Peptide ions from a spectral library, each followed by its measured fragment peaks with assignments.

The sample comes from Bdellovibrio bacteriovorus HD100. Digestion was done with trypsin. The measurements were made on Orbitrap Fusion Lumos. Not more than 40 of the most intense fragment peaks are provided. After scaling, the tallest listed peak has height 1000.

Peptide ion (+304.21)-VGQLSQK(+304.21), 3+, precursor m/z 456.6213
[201.123,18] (int LS)
[216.097,32] (int SQ)
[226.163,25] (y1++)
[226.817,52]
[230.170,37]
[233.180,22]
[254.149,29]
[281.187,80]
[281.679,73] (y2-NH3++)
[295.185,37]
[301.677,43]
[305.214,107] (tag ion)
[325.194,27] (y3-NH3++)
[376.287,78] (a1+)
[386.729,23]
[388.287,39]
[395.242,25]
[404.282,314] (b1+)
[450.317,21]
[451.319,578] (y1+)
[461.303,329] (b2+)
[478.330,250]
[518.324,19]
[561.367,242] (a3+)
[562.351,192] (y2-NH3+)
[579.377,218] (y2+)
[588.359,36]
[589.362,1000] (b3+)
[613.360,19]
[631.373,28]
[648.400,26] (y3-H2O+)
[649.382,40] (y3-NH3+)
[657.422,18]
[666.409,250] (y3+)
[674.451,39] (a4+)
[685.419,21] (b4-NH3+)
[702.445,113] (b4+)
[771.467,34] (b5-H2O+)
[779.495,19] (y4+)
[789.477,27] (b5+)
Probability: 99%